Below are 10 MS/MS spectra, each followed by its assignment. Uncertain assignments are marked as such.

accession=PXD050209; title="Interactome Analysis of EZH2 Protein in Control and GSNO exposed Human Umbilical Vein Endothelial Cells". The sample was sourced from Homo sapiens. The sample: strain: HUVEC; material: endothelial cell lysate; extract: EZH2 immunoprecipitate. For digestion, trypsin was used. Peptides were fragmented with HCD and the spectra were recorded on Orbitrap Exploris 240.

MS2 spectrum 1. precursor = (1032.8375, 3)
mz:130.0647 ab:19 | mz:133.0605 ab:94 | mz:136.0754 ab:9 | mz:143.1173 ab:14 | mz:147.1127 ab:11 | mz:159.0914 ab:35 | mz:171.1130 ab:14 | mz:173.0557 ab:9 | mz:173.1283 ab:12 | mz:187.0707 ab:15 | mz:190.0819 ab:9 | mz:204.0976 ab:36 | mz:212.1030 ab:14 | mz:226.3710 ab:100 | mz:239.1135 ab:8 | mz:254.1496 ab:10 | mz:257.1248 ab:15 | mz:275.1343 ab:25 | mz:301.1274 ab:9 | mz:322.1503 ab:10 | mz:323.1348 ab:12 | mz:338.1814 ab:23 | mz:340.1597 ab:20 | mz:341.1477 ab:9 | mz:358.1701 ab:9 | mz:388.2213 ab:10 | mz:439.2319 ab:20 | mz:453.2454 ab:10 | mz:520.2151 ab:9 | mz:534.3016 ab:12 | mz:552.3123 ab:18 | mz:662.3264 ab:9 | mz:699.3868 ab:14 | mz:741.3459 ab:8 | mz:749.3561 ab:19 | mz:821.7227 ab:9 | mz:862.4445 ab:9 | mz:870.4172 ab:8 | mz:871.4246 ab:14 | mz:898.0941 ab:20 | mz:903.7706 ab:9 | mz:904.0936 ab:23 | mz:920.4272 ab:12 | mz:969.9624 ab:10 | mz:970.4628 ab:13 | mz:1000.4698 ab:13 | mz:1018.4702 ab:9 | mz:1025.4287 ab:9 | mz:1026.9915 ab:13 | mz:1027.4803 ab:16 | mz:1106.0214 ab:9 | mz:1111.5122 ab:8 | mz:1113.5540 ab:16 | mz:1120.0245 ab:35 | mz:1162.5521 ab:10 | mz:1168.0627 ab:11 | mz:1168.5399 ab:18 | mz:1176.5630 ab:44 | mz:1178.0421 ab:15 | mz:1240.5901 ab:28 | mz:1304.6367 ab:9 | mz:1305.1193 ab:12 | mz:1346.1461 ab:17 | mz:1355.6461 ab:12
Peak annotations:
| m/z | ion |
|---|---|
| 147.1127 | y1 |
| 862.4445 | y7 |
| 1304.6367 | b12 |
| 1346.1461 | b25 2+ |
| 254.1496 | b3-H2O |
| 136.0754 | immonium Y |
Top hit: TLGLYGKDQQEAALVDM[+15.9949]VNDGVEDLRCK
Posterior probability: 0.35
Alternatives: none close

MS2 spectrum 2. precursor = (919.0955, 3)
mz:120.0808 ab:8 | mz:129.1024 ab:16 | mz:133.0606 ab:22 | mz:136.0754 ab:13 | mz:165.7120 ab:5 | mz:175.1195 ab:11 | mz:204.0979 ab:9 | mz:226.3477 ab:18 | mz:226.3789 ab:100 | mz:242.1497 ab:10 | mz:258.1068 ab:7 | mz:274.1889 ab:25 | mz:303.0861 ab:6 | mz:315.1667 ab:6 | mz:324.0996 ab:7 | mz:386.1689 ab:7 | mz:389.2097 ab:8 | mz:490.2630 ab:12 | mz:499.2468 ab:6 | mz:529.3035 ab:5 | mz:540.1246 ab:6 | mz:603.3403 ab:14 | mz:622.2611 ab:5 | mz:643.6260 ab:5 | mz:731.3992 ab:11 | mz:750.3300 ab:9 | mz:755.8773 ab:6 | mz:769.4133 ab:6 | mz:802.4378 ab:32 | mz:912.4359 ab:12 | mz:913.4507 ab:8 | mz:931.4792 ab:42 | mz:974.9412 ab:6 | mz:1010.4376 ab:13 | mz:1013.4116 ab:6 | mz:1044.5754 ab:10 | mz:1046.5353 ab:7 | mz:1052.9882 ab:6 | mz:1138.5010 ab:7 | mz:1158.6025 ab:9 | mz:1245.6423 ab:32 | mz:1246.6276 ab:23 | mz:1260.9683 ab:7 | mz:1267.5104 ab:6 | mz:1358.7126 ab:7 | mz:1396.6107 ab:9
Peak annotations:
| m/z | ion |
|---|---|
| 175.1195 | y1 |
| 274.1889 | y2 |
| 389.2097 | y3 |
| 490.2630 | y4 |
| 603.3403 | y5 |
| 731.3992 | y6 |
| 802.4378 | y7 |
| 931.4792 | y8 |
| 1044.5754 | y9 |
| 1158.6025 | y10 |
| 1245.6423 | y11 |
| 1358.7126 | y12 |
| 324.0996 | b2 |
| 622.2611 | b5 |
| 750.3300 | b6 |
| 1010.4376 | b8 |
| 1138.5010 | b9 |
| 1396.6107 | b11 |
| 242.1497 | QL internal |
| 258.1068 | QE internal |
| 315.1667 | ISN internal |
| 136.0754 | immonium Y |
Top hit: YC[+57.0215]GQLQM[+15.9949]IQEQ[+0.9840]ISNLEAQITDVR at M+1
Posterior probability: 0.60
Alternatives: YC[+57.0215]GQLQM[+15.9949]IQ[+0.9840]EQ[+0.9840]ISNLEAQITDVR (confidence 0.15); YC[+57.0215]GQLQM[+15.9949]IQ[+0.9840]EQISNLEAQITDVR at M+1 (confidence 0.10)

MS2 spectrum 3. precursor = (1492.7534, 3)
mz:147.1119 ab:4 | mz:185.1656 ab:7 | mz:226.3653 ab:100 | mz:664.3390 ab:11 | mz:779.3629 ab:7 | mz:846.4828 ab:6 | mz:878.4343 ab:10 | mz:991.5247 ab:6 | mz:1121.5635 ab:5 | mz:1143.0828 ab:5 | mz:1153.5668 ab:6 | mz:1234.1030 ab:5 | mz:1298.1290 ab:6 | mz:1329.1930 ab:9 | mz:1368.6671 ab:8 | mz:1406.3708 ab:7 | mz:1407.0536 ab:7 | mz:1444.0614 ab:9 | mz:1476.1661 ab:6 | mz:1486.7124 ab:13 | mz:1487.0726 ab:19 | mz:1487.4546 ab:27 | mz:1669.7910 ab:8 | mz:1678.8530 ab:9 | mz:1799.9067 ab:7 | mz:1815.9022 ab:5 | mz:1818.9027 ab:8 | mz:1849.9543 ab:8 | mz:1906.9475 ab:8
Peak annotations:
| m/z | ion |
|---|---|
| 147.1119 | y1 |
| 846.4828 | y7 |
| 1818.9027 | y16 |
| 1678.8530 | y30 2+ |
| 1799.9067 | y32 2+ |
| 1906.9475 | y34 2+ |
| 664.3390 | b6 |
| 779.3629 | b7 |
| 878.4343 | b8 |
| 991.5247 | b9 |
| 1815.9022 | b33 2+ |
| 1487.0726 | p-NH3 3+ |
Top hit: LGEHNIDVLEGNEQFIN[+0.9840]AAKIITHPNFNGNTLDNDIMLIK
Posterior probability: 0.15
Alternatives: LGEHNIDVLEGN[+0.9840]EQFINAAKIITHPNFNGNTLDNDIMLIK (confidence 0.15); LGEHNIDVLEGNEQ[+0.9840]FINAAKIITHPNFNGNTLDNDIMLIK (confidence 0.10); LGEHNIDVLEGNEQFINAAKIITHPNFN[+0.9840]GNTLDNDIMLIK (confidence 0.10)

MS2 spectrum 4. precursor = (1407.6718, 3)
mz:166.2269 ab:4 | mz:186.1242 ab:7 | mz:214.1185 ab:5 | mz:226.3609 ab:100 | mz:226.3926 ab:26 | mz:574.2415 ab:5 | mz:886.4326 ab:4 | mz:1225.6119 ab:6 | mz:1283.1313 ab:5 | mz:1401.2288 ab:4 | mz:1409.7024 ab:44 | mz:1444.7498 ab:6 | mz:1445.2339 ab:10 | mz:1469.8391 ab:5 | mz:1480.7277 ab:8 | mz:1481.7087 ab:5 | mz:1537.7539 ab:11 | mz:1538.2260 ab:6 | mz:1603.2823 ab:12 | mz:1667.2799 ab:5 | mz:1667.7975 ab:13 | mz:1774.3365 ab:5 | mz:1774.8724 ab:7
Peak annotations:
| m/z | ion |
|---|---|
| 1225.6119 | y20 2+ |
| 1283.1313 | y21 2+ |
| 1409.7024 | y24 2+ |
| 1445.2339 | y25 2+ |
| 1480.7277 | y26 2+ |
| 1537.7539 | y27 2+ |
| 1603.2823 | y28 2+ |
| 1667.7975 | y29 2+ |
| 1774.3365 | y31 2+ |
| 214.1185 | b2 |
| 574.2415 | b6 |
| 886.4326 | b9 |
| 186.1242 | a2 |
Top hit: NVSTGDVNVEMNAAPGVDLTQ[+0.9840]LLNNMRSQYEQLAEQNR at M+1
Posterior probability: 0.80
Alternatives: none close

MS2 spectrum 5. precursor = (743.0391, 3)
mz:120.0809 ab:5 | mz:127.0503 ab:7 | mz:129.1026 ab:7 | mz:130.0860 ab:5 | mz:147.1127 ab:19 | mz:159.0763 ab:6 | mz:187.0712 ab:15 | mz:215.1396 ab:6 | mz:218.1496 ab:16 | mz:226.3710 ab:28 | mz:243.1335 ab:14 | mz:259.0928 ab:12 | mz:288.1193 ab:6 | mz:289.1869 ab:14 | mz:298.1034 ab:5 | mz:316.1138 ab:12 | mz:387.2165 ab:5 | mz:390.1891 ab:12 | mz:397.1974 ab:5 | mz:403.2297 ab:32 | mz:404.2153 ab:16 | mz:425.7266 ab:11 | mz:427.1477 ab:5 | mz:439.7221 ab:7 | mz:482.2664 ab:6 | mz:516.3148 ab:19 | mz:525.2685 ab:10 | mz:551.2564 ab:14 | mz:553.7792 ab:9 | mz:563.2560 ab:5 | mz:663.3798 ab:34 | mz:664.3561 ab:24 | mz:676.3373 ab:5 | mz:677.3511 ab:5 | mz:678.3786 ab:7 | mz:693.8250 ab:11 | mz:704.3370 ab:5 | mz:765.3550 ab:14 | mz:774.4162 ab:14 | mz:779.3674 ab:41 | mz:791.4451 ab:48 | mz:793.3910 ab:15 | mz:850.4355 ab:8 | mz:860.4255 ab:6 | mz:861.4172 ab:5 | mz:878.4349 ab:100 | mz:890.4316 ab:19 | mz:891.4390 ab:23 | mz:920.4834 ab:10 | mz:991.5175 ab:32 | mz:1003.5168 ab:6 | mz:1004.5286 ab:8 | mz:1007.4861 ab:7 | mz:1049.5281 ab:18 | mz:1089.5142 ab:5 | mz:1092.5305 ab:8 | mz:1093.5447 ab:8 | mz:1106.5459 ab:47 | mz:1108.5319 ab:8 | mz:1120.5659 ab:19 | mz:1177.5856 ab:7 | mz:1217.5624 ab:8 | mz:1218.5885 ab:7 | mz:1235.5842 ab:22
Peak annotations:
| m/z | ion |
|---|---|
| 147.1127 | y1 |
| 218.1496 | y2 |
| 289.1869 | y3 |
| 403.2297 | y4 |
| 516.3148 | y5 |
| 663.3798 | y6 |
| 791.4451 | y7 |
| 920.4834 | y8 |
| 1092.5305 | y10 |
| 551.2564 | b5 |
| 793.3910 | b7 |
| 397.1974 | b7 2+ |
| 129.1026 | y1-H2O |
| 130.0860 | y1-NH3 |
| 774.4162 | y7-NH3 |
| 120.0809 | immonium F |
Top hit: LGEHNIEVLEGN[+0.9840]EQFINAAK at M+1
Posterior probability: 0.85
Alternatives: none close

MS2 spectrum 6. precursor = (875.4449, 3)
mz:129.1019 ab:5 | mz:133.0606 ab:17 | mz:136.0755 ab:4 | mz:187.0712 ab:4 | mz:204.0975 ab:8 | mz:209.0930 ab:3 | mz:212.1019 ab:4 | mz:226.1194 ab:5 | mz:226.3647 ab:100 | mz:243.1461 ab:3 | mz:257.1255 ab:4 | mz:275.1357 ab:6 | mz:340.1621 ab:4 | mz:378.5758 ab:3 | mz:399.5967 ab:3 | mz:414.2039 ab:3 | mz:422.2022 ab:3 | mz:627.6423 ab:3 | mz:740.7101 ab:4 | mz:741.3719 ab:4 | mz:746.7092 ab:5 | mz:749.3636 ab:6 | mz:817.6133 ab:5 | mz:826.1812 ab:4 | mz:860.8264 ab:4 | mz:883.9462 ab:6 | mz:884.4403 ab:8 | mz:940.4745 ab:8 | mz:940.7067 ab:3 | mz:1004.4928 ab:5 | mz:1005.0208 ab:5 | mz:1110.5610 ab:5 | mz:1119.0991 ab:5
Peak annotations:
| m/z | ion |
|---|---|
| 133.0606 | y1 |
| 204.0975 | y2 |
| 275.1357 | y3 |
| 243.1461 | b2 |
| 883.9462 | b15 2+ |
| 940.4745 | b16 2+ |
| 1004.4928 | b17 2+ |
| 187.0712 | y2-NH3 |
| 257.1255 | y3-H2O |
| 226.1194 | b2-NH3 |
| 1110.5610 | b19-NH3 2+ |
| 136.0755 | immonium Y |
| 884.4403 | b15 2+ M+1 |
Top hit: NKPGVYTKVCNYVNWIQQTIAAN
Posterior probability: 0.90
Alternatives: none close

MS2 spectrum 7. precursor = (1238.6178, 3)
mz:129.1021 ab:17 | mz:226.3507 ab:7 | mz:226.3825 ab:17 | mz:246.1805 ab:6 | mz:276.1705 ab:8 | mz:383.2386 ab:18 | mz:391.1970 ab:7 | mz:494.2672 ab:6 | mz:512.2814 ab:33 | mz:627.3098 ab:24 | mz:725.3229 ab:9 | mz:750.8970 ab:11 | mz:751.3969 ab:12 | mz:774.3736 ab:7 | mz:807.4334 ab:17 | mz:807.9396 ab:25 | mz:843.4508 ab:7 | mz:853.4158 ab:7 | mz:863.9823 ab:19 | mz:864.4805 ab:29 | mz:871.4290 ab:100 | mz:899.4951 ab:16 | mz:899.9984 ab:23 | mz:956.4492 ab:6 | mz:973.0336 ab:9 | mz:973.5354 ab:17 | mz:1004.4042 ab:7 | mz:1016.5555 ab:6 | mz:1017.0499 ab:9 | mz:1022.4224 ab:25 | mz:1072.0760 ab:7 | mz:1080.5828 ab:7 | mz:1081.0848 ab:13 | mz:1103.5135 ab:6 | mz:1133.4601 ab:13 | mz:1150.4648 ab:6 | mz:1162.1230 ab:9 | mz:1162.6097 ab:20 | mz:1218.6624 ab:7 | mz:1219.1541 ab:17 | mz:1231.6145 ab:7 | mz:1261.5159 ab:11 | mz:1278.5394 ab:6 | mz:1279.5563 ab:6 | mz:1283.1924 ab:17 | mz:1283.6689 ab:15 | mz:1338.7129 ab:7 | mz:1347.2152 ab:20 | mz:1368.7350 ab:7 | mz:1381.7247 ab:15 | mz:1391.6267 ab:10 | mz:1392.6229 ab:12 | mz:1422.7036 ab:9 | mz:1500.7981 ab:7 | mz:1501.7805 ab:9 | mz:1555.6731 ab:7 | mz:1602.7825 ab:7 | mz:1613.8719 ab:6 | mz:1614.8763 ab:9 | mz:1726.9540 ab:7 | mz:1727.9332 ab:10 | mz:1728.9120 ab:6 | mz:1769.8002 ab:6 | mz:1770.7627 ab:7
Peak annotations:
| m/z | ion |
|---|---|
| 246.1805 | y2 |
| 383.2386 | y3 |
| 512.2814 | y4 |
| 627.3098 | y5 |
| 774.3736 | y6 |
| 871.4290 | y7 |
| 1022.4224 | y8 |
| 1150.4648 | y9 |
| 1278.5394 | y10 |
| 1391.6267 | y11 |
| 1769.8002 | y14 |
| 276.1705 | b2 |
| 391.1970 | b3 |
| 956.4492 | b8 |
| 1103.5135 | b9 |
| 1231.6145 | b10 |
| 1500.7981 | b13 |
| 750.8970 | b13 2+ |
| 1613.8719 | b14 |
| 807.4334 | b14 2+ |
| 1726.9540 | b15 |
| 863.9823 | b15 2+ |
| 899.4951 | b16 2+ |
| 973.0336 | b17 2+ |
| 1016.5555 | b18 2+ |
| 1080.5828 | b19 2+ |
| 1162.1230 | b20 2+ |
| 1218.6624 | b21 2+ |
| 129.1021 | y1-H2O |
| 494.2672 | y4-H2O |
| 853.4158 | y7-H2O |
| 1004.4042 | y8-H2O |
| 1133.4601 | y9-NH3 |
| 1261.5159 | y10-NH3 |
| 1072.0760 | b19-NH3 2+ |
| 725.3229 | PFDEHV internal |
| 751.3969 | b13 2+ M+1 |
| 807.9396 | b14 2+ M+1 |
| 864.4805 | b15 2+ M+1 |
| 899.9984 | b16 2+ M+1 |
| 973.5354 | b17 2+ M+1 |
| 1017.0499 | b18 2+ M+1 |
| 1081.0848 | b19 2+ M+1 |
| 1219.1541 | b21 2+ M+1 |
| 1392.6229 | y11 M+1 |
| 1614.8763 | b14 M+1 |
Top hit: FKDLGEEHFKGLVLIAFSQYLQQC[+47.9847]PFDEHVK
Posterior probability: 0.90
Alternatives: none close

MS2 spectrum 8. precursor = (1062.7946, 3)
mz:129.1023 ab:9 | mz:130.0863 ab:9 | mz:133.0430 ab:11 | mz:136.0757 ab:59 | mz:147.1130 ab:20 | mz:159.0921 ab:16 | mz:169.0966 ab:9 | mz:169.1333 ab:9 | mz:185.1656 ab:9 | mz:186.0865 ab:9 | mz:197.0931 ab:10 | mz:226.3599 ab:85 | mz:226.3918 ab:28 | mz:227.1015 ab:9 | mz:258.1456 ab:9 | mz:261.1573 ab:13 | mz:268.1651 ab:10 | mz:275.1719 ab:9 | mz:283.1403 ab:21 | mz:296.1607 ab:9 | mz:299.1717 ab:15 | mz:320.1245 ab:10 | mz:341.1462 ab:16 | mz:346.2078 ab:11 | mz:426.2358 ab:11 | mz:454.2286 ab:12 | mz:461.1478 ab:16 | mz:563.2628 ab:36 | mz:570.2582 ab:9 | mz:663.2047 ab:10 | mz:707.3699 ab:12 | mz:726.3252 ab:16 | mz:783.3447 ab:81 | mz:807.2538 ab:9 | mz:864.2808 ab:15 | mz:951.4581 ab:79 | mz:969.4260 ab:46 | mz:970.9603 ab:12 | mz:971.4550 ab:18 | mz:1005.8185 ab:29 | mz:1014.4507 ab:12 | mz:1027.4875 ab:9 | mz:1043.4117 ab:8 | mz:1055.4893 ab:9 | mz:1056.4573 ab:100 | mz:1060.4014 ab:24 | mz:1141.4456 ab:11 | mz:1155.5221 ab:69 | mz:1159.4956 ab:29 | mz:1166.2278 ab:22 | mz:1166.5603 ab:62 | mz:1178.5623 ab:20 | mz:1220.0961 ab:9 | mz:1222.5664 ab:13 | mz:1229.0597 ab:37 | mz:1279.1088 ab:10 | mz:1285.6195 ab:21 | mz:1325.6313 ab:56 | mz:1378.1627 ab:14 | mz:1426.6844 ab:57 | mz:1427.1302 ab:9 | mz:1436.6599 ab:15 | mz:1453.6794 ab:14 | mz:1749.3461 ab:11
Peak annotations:
| m/z | ion |
|---|---|
| 147.1130 | y1 |
| 275.1719 | y2 |
| 346.2078 | y3 |
| 563.2628 | y5 |
| 726.3252 | y6 |
| 783.3447 | y7 |
| 969.4260 | y8 |
| 1056.4573 | y9 |
| 1155.5221 | y10 |
| 1325.6313 | y12 |
| 1453.6794 | y13 |
| 663.2047 | b6 |
| 807.2538 | b8 |
| 864.2808 | b9 |
| 1060.4014 | b11 |
| 129.1023 | y1-H2O |
| 130.0863 | y1-NH3 |
| 258.1456 | y2-NH3 |
| 1436.6599 | y13-NH3 |
| 186.0865 | QG internal |
| 299.1717 | GQL internal |
| 461.1478 | C[+57.0215]QGD internal |
| 133.0430 | immonium C(cam) |
| 136.0757 | immonium Y |
| 159.0921 | immonium W |
Top hit: DSC[+57.0215]QGDSGGPVVC[+57.0215]N[+0.9840]GQLQGIVSWGYGC[+57.0215]AQK at M+1
Posterior probability: 0.60
Alternatives: DSC[+57.0215]QGDSGGPVVC[+57.0215]N[+0.9840]GQ[+0.9840]LQGIVSWGYGC[+57.0215]AQK (confidence 0.20)

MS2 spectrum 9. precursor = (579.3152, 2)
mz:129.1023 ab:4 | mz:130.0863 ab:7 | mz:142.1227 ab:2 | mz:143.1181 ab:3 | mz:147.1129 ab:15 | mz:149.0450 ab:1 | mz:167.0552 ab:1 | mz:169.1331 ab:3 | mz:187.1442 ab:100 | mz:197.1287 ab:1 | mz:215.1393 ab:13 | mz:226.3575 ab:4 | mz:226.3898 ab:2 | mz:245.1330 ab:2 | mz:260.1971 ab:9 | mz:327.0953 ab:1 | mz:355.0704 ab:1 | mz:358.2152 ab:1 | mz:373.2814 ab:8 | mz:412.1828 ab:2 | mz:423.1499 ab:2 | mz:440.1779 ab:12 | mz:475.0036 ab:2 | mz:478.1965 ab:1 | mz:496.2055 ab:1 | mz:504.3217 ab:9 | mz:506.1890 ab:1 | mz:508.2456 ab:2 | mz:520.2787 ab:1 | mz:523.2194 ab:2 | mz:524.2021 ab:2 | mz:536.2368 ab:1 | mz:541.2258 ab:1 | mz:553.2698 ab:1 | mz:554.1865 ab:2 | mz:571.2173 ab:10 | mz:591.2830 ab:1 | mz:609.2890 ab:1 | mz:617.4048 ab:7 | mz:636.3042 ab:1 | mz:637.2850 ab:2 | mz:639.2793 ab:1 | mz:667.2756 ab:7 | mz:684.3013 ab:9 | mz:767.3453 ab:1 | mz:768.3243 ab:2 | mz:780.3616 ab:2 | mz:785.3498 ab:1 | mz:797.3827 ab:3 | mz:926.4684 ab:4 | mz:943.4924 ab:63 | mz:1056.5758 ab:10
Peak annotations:
| m/z | ion |
|---|---|
| 147.1129 | y1 |
| 260.1971 | y2 |
| 373.2814 | y3 |
| 504.3217 | y4 |
| 617.4048 | y5 |
| 943.4924 | y8 |
| 1056.5758 | y9 |
| 215.1393 | b2 |
| 541.2258 | b5 |
| 785.3498 | b7 |
| 129.1023 | y1-H2O |
| 130.0863 | y1-NH3 |
| 926.4684 | y8-NH3 |
| 520.2787 | y9-NH3 2+ |
| 197.1287 | b2-H2O |
| 523.2194 | b5-H2O |
| 524.2021 | b5-NH3 |
| 636.3042 | b6-H2O |
| 637.2850 | b6-NH3 |
| 767.3453 | b7-H2O |
| 768.3243 | b7-NH3 |
| 187.1442 | a2 |
| 245.1330 | IM internal |
| 327.0953 | NN[-17.0265]D internal |
| 358.2152 | IML internal |
| 440.1779 | LNN[-17.0265]D internal |
Top hit: TLNN[-17.0265]DIMLIK
Posterior probability: 0.35
Alternatives: TLN[-17.0265]NDIMLIK (confidence 0.35)

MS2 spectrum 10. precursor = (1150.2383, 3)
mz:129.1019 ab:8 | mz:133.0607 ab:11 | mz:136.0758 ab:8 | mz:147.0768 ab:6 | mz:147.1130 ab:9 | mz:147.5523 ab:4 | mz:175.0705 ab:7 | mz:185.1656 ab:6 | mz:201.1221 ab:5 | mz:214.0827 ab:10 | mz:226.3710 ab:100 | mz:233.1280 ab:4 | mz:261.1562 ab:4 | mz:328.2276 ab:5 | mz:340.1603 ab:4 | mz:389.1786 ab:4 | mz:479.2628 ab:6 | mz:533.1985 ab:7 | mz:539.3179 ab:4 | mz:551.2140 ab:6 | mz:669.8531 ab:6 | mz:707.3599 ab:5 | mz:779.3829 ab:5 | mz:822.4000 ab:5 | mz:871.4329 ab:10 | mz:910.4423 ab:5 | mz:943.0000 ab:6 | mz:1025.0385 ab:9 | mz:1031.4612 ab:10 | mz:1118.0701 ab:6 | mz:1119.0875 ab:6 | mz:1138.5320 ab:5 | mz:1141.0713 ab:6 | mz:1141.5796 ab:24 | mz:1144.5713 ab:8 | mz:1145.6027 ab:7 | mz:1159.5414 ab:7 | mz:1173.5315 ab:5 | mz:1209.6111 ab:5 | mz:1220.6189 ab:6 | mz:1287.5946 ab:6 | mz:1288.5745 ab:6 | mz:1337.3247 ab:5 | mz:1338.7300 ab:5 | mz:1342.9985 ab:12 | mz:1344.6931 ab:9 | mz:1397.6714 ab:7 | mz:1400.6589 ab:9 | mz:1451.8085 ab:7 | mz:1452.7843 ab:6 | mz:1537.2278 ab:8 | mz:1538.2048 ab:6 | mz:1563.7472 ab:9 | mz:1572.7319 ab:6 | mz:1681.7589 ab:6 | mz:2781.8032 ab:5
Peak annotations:
| m/z | ion |
|---|---|
| 147.1130 | y1 |
| 871.4329 | y7 |
| 1031.4612 | y8 |
| 1159.5414 | y9 |
| 1287.5946 | y10 |
| 1400.6589 | y11 |
| 1563.7472 | y12 |
| 1338.7300 | b12 |
| 669.8531 | b12 2+ |
| 1451.8085 | b13 |
| 943.0000 | b17 2+ |
| 129.1019 | y1-H2O |
| 1209.6111 | y20-NH3 2+ |
| 201.1221 | a2 |
| 136.0758 | immonium Y |
Top hit: DLGEEHFKGLVLIAFSQYLQQC[+57.0215]PFDEHVK at M+1
Posterior probability: 0.75
Alternatives: DLGEEHFKGLVLIAFSQ[+0.9840]YLQQC[+57.0215]PFDEHVK (confidence 0.10)